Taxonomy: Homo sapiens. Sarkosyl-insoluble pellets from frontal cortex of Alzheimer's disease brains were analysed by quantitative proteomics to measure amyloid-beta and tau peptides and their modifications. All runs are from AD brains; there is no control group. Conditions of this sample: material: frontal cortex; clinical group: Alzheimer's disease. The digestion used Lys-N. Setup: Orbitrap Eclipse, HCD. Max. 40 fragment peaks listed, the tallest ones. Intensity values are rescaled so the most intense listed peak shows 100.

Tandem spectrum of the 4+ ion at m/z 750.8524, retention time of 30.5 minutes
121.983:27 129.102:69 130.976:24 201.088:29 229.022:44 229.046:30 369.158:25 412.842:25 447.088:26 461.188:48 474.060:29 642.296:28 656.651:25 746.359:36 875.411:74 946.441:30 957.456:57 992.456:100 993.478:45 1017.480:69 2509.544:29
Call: KGEGTTTAEAAPATGSKPDEPGKAGETPSEE - tentative
Neutral mass: 2999.380 Da
Peaks accounted for:
mz,ion
461.188,y4
992.456,y20²⁺
746.359,b8
875.411,b9 +E
946.441,b10 +A
1017.480,b11 +A
201.088,int AE